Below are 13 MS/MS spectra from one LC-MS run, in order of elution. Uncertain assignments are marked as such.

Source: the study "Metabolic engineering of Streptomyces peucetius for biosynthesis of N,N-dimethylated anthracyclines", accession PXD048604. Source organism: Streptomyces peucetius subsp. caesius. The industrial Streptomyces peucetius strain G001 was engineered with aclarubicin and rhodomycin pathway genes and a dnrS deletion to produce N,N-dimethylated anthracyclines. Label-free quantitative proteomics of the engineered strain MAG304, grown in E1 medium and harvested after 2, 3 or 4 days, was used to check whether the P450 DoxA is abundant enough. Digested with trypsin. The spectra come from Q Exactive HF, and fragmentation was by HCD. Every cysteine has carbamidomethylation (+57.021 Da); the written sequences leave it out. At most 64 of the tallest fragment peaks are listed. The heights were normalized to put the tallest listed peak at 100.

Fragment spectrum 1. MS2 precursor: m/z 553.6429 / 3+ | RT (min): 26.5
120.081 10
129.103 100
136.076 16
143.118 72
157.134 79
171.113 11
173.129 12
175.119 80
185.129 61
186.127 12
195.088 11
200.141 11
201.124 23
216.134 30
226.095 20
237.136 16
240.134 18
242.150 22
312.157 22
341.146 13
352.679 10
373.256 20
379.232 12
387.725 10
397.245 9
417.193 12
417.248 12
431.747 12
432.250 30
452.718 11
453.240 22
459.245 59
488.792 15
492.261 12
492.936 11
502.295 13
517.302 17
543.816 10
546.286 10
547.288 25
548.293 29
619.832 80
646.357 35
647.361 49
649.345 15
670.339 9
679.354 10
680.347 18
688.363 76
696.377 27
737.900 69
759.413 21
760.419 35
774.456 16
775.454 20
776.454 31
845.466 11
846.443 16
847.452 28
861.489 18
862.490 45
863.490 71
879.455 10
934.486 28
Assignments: 175.119: y1 | 619.832: y11²⁺ | 157.134: a2 | 688.363: y12²⁺ | 737.900: y13²⁺ | 185.129: b2 | 459.245: y12³⁺ | 696.377: y6 | 373.256: y3 | 502.295: y4 | 679.354: y6-NH3
Likeliest peptide: ALVHSLRADGHEVVR [0.95]
Residues the ladder does not order: A1-L2, S5-D9, G10-H11

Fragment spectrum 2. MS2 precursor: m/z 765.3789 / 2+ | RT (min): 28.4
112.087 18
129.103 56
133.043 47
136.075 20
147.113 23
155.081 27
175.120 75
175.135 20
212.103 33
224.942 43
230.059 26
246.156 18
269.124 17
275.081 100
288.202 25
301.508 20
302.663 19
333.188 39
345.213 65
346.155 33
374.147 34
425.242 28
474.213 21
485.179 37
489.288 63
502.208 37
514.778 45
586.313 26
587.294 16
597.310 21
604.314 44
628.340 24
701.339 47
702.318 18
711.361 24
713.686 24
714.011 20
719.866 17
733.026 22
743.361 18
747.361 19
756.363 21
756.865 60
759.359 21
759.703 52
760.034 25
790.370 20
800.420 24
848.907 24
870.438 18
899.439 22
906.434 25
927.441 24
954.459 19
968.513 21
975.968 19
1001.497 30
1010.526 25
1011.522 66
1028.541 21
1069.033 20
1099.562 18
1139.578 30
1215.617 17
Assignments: 275.081: b2 | 175.120: y1 | 1011.522: y9-NH3 | 489.288: y4 | 756.865: p-NH3²⁺ | 133.043: a1 | 701.339: y6-H2O | 514.778: y9²⁺ | 604.314: y5 | 333.188: y3 | 502.208: b5 | 485.179: b5-NH3 | 374.147: b3 | 346.155: a3 | 1139.578: y11-NH3 | 425.242: internal PVID | 586.313: y5-H2O | 1010.526: y9-H2O | 628.340: y12²⁺ | 474.213: a5 | 756.363: p-H2O²⁺ | 1028.541: y9 | 702.318: y6-NH3 | 112.087: imm R-NH3 | 587.294: y5-NH3
Likeliest peptide: CNVGAPVIDDRTGR [0.95]
Residues the ladder does not order: C1-N2, G4-A5, P6-D9, T12-G13

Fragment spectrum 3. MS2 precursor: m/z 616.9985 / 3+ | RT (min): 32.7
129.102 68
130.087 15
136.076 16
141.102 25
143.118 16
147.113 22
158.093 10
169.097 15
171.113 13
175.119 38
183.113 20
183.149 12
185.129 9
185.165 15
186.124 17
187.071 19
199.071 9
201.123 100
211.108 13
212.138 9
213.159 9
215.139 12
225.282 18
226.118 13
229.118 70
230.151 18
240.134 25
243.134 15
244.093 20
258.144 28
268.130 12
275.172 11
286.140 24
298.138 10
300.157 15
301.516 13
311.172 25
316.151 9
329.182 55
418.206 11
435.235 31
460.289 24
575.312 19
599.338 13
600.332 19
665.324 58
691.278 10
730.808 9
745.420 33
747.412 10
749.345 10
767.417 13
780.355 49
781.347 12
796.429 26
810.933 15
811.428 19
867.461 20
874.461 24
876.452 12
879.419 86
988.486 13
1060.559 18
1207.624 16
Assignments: none
Likeliest peptide: no confident match

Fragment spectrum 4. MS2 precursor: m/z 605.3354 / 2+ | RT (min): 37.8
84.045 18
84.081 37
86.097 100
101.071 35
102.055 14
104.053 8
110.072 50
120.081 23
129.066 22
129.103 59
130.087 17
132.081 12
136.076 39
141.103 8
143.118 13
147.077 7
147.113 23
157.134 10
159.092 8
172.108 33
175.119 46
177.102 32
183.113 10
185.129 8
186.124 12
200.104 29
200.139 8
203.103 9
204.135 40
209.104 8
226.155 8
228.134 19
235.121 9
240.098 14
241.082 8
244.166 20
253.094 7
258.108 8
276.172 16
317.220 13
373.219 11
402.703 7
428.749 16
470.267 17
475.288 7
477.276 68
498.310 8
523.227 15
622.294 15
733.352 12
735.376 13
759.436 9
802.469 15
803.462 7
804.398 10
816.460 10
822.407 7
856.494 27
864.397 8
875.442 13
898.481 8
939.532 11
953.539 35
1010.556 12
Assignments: none
Likeliest peptide: no peptide assigned

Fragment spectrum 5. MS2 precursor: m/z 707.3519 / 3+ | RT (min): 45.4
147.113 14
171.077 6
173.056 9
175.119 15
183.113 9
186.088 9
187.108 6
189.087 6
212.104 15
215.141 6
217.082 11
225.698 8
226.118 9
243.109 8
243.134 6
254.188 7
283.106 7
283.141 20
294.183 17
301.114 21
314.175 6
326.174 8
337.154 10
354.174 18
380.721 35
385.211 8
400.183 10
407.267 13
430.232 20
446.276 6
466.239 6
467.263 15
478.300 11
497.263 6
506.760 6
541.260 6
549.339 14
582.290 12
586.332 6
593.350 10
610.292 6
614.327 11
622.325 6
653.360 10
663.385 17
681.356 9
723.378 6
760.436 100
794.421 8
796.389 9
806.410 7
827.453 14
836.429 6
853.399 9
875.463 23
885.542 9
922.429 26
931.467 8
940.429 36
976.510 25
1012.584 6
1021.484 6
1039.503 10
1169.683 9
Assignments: none
Likeliest peptide: not identified

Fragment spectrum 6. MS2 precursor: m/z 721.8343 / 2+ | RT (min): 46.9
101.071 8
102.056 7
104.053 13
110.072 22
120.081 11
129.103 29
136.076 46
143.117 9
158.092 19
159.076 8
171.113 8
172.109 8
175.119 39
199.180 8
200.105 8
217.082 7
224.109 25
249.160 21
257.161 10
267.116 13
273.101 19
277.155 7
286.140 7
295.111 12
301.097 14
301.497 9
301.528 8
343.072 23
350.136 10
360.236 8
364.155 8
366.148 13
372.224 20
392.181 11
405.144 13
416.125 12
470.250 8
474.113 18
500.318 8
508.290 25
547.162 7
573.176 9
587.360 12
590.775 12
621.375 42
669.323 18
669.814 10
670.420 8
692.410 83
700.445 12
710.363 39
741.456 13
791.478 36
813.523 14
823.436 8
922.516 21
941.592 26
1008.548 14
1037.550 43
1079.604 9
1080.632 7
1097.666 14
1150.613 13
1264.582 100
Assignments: none
Likeliest peptide: unidentified

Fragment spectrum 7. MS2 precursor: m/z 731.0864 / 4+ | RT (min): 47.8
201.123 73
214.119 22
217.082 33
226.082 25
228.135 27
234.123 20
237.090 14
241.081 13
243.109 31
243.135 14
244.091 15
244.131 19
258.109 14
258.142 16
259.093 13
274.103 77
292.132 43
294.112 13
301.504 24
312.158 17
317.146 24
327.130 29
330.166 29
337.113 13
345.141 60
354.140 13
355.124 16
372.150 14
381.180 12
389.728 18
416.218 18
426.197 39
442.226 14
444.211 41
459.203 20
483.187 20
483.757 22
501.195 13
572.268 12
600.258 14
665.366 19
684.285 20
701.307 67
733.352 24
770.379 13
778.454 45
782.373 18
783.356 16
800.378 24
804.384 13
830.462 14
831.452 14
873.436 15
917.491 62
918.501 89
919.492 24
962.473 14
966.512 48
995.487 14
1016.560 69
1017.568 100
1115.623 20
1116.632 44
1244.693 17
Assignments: none
Likeliest peptide: unknown

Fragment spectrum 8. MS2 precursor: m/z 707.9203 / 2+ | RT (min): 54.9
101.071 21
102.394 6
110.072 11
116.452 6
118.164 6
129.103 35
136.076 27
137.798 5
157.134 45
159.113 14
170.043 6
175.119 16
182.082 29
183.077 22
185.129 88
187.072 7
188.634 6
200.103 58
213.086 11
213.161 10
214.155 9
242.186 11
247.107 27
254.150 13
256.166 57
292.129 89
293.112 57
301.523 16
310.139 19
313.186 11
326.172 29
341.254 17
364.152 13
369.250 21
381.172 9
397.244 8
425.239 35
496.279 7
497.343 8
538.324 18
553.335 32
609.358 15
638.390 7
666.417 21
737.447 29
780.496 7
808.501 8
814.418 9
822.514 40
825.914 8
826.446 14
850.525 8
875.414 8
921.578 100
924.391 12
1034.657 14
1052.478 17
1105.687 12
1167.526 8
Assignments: none
Likeliest peptide: no confident match

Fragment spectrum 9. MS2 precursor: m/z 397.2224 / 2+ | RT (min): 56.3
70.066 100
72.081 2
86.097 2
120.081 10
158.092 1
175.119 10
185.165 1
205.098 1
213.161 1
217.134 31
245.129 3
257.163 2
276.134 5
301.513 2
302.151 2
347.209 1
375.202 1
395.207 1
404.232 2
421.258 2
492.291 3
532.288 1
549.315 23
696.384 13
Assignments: 217.134: a2 | 549.315: y5 | 120.081: imm F | 175.119: y1 | 245.129: b2 | 492.291: y4 | 86.097: imm L/I | 302.151: b3 | 532.288: y5-NH3 | 158.092: y1-NH3 | 375.202: internal GFGL
Likeliest peptide: IMGFGLR [0.40]

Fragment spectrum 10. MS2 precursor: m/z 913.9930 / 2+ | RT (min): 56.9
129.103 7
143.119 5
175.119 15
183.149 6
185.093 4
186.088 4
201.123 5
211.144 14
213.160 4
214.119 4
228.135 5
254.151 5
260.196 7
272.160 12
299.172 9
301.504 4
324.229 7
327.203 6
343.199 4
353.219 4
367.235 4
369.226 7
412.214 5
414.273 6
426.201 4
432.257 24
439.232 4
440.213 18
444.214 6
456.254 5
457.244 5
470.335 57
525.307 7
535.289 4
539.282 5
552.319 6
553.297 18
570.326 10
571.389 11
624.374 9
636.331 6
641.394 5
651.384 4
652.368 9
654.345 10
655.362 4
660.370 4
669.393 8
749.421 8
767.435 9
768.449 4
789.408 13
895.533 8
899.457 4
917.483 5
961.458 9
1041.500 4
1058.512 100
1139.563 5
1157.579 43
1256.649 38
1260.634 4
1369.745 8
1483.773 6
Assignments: none
Likeliest peptide: no reliable match

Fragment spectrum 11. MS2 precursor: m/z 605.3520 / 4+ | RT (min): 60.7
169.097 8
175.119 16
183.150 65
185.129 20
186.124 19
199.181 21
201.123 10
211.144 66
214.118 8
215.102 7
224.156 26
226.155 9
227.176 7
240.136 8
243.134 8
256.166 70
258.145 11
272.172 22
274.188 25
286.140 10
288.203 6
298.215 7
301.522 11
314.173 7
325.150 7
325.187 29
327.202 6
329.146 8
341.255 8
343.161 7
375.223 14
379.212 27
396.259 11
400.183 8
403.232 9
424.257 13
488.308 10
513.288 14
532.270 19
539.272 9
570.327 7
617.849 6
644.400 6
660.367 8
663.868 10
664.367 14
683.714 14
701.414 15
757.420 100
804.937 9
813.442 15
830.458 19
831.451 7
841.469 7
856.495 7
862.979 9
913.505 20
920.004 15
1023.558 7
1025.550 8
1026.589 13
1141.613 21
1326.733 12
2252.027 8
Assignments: none
Likeliest peptide: none found

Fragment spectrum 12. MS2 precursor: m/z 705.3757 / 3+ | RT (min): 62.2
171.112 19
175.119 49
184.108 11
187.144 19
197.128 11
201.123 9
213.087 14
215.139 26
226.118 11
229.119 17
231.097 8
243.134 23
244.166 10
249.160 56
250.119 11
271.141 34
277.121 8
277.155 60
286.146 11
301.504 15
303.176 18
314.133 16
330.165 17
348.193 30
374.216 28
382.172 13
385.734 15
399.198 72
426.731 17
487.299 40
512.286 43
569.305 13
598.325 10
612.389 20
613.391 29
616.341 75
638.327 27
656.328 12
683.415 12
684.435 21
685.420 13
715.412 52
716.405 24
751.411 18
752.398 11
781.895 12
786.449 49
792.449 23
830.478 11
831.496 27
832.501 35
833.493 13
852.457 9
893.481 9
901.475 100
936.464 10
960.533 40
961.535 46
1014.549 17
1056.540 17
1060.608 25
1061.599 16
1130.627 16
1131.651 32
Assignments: none
Likeliest peptide: unidentified

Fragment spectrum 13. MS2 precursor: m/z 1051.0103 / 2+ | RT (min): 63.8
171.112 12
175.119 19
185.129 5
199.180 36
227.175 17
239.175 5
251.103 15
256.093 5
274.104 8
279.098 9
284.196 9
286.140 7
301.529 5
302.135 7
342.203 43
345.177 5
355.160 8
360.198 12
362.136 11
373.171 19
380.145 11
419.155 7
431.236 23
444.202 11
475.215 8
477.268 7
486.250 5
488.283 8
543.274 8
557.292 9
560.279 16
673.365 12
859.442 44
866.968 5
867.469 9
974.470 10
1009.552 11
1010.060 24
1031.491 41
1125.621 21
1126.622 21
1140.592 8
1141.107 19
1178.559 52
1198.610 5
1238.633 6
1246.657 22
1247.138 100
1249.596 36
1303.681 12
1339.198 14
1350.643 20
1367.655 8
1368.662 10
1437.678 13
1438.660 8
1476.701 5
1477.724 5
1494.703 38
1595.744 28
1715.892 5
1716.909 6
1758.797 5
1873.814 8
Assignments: none
Likeliest peptide: none found